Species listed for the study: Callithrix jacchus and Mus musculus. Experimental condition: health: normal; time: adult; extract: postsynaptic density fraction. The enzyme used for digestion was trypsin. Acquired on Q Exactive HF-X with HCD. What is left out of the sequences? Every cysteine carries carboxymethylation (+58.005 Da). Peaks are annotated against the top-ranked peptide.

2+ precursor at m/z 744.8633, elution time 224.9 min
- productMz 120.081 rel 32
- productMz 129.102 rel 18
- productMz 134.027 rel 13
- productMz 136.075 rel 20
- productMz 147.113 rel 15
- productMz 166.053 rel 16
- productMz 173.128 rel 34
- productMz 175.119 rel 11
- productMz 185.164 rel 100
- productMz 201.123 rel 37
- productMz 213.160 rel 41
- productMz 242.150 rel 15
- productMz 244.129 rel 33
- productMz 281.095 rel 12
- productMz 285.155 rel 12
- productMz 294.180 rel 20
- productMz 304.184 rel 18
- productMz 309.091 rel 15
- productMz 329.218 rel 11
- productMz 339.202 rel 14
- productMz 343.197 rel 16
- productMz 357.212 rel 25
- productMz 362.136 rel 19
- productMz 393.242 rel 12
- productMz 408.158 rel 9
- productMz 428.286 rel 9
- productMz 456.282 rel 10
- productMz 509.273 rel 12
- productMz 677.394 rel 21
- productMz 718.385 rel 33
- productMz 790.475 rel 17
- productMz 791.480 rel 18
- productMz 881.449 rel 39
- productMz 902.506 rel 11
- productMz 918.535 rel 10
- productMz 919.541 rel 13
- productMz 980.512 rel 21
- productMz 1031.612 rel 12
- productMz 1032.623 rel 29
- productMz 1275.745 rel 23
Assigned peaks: 175.119 [y1 +R], 718.385 [y6], 881.449 [y7 +Y], 980.512 [y8 +V], 201.123 [b2 +SL], 362.136 [b3 +C], 173.128 [a2], 408.158 [int. CFV], 120.081 [imm(F)], 136.075 [imm(Y)]
Top hit: SLCFVYPLDFAR [99%]
Modified residues: only the fixed ones
Chemical formula: C70H101N15O19S
Precursor mass error: +0.1 ppm
Cleavages seen: 6 of 11
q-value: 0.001
Specificity: one end was not made by the enzyme
Order taken from the database: S1-L2, P7-A11